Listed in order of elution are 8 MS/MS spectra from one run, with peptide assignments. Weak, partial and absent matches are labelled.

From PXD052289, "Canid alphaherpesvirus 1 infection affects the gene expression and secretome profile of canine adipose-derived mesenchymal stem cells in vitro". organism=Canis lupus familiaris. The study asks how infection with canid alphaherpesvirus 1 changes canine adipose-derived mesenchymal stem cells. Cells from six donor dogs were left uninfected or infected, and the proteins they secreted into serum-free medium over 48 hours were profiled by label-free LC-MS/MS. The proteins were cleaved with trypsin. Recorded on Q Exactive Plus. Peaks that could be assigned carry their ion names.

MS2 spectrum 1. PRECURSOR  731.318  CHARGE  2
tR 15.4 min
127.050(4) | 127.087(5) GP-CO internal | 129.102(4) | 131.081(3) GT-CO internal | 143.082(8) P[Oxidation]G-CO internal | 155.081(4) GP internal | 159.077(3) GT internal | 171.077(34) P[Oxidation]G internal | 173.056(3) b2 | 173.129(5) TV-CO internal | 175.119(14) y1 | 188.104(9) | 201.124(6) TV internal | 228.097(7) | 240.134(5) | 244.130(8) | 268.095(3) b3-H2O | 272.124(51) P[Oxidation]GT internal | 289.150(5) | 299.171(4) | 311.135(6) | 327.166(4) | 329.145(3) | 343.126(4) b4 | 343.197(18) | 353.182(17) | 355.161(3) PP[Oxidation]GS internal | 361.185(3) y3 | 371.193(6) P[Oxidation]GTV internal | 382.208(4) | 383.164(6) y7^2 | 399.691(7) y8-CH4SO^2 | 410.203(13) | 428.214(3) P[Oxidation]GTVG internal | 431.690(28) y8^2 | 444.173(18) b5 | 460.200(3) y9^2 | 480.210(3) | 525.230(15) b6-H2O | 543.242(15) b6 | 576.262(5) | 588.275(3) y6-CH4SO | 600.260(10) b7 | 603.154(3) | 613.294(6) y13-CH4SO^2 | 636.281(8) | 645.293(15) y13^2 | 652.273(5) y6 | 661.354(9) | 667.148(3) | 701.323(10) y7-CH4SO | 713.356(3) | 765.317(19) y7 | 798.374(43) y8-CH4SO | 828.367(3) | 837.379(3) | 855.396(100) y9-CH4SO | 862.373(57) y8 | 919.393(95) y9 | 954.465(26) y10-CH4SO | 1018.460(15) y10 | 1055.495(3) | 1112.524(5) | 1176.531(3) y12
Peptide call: GDP[Oxidation]GTVGPP[Oxidation]GSM[Oxidation]GER [0.75]

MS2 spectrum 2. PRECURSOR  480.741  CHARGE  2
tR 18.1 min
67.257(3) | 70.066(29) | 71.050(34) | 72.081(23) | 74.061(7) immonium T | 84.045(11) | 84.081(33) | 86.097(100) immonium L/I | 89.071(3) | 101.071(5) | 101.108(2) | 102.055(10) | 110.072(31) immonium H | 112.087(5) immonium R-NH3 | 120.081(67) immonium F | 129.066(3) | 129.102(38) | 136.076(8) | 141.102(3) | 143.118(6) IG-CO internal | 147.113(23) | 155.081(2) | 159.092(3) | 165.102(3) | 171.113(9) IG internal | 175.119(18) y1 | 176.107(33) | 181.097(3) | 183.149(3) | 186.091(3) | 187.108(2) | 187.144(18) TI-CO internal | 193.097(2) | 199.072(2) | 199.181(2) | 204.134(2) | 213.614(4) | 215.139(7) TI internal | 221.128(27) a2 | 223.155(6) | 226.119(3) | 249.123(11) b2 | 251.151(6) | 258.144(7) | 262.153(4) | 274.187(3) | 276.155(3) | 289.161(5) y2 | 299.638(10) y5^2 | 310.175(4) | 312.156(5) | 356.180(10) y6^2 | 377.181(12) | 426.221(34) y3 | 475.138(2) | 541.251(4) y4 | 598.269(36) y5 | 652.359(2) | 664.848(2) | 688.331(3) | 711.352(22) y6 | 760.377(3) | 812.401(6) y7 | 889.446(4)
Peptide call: FTIGDHNR selected as M+1 [0.99]

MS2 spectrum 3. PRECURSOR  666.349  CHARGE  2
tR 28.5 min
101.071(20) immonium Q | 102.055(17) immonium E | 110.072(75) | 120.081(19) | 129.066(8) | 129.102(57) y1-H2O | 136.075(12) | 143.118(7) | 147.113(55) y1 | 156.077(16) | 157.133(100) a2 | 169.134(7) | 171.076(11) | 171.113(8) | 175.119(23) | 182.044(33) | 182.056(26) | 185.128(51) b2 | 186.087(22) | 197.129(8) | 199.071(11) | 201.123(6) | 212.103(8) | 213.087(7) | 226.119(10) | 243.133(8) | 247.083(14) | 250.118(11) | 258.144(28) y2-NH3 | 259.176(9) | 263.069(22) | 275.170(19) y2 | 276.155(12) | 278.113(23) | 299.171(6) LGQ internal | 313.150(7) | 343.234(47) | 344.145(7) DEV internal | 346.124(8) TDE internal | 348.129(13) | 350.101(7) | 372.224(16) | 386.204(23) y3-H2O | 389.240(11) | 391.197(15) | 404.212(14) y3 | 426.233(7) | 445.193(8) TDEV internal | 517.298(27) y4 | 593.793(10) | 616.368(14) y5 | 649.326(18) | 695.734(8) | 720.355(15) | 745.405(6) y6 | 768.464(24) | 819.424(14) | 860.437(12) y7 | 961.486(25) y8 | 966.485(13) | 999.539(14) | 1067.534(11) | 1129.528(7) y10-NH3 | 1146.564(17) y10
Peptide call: ALGQTDEVLEQK selected as M+1 [0.99]

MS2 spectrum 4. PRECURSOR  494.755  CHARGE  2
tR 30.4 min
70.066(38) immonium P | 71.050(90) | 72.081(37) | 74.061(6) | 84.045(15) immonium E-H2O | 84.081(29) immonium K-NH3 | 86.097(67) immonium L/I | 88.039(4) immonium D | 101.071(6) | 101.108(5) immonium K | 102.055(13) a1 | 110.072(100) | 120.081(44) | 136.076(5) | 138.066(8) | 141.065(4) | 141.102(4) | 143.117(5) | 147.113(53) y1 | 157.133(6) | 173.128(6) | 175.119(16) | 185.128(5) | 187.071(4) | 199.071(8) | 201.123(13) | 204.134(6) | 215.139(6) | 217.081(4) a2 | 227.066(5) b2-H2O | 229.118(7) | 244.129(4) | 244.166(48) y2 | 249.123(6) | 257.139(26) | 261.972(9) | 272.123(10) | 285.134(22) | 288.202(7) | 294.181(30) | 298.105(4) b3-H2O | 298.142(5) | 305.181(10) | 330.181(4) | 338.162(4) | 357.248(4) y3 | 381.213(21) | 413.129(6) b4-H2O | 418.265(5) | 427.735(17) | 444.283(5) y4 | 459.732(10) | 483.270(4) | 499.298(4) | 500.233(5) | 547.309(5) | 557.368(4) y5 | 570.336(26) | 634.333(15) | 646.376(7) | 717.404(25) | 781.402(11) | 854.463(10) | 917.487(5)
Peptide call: EDADLSLPK selected as M+1 [0.99]

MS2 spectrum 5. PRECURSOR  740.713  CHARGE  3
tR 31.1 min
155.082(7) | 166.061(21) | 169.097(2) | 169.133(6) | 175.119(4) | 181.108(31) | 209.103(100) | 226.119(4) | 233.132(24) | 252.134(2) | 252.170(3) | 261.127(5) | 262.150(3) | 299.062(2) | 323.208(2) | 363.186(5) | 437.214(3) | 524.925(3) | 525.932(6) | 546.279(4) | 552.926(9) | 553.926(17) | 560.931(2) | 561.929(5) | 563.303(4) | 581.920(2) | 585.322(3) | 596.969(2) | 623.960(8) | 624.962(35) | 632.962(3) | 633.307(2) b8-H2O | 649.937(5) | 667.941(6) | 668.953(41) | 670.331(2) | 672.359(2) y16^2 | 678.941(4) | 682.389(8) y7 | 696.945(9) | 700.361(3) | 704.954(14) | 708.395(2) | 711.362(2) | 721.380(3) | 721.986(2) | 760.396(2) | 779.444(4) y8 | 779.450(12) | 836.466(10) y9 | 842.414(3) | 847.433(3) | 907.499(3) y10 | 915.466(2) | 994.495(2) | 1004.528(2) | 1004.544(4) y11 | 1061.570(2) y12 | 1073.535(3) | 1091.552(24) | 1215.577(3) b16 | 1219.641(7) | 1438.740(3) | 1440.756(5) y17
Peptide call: GEGGPPGVAGPPGGAGPAGPPGPQGVK selected as M+1 [0.90]

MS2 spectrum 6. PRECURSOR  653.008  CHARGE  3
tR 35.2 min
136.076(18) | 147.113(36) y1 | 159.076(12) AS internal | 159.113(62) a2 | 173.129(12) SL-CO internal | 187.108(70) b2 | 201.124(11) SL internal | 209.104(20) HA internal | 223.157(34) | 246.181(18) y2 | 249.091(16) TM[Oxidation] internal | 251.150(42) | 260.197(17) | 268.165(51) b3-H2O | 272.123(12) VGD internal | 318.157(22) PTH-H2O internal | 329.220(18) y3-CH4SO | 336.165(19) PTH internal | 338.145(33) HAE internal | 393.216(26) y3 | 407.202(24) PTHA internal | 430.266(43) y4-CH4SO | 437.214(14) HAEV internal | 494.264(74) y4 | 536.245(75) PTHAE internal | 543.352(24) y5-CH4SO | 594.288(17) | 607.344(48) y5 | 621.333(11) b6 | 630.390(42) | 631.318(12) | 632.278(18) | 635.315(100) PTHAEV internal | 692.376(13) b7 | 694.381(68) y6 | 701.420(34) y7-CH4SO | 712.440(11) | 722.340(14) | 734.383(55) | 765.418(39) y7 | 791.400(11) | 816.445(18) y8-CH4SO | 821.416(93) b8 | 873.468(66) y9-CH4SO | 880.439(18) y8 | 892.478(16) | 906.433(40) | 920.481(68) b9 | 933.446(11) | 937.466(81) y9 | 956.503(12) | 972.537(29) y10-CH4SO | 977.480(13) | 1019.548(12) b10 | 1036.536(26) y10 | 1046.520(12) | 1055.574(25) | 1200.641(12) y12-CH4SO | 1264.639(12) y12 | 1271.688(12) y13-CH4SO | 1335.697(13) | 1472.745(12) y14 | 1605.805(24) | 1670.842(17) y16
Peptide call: VSVPTHAEVVGDASLTM[Oxidation]VK selected as M+1 [0.99]

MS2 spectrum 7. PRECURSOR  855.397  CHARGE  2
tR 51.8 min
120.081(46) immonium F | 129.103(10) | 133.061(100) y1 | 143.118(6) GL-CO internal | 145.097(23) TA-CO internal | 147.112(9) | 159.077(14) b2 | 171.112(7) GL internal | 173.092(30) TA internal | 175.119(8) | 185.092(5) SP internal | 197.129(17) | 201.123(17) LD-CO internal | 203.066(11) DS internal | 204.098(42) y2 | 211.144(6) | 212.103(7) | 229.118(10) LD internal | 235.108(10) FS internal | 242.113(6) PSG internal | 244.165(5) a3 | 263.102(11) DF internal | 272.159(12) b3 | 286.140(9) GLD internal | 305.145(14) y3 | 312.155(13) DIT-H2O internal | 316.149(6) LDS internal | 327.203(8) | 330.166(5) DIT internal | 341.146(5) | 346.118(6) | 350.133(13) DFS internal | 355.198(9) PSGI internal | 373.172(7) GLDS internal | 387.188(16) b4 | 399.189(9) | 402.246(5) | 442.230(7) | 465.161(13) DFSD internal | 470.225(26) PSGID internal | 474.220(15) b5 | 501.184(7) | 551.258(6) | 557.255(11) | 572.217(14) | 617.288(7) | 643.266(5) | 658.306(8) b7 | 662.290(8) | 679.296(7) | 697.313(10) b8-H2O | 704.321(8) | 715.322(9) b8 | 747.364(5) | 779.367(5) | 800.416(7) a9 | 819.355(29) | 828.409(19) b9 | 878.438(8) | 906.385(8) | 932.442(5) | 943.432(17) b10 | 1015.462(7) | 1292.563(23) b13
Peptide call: TGLDSPSGIDFSDITAN [0.99]

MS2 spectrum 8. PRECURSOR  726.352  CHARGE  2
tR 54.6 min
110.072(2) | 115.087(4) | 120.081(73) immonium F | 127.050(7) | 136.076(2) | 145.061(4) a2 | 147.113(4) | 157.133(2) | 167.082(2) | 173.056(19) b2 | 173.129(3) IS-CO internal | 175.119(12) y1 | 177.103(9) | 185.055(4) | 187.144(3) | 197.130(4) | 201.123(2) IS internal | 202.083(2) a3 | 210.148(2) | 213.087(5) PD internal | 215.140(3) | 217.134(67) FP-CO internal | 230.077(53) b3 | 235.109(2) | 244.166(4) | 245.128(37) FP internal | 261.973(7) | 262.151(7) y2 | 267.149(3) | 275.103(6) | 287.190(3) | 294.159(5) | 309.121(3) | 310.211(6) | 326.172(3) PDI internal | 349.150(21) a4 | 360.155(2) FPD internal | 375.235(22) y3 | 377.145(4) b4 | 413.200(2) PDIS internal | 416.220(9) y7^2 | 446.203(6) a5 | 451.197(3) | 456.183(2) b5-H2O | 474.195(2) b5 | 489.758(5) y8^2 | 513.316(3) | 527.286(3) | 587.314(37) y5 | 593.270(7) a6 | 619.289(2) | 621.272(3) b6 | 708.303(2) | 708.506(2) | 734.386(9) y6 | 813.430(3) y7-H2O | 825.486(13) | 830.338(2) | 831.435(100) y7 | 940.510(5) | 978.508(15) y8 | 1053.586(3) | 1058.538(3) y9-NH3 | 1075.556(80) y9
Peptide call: N[Deamidated]GGFPFPFPDISR [0.99]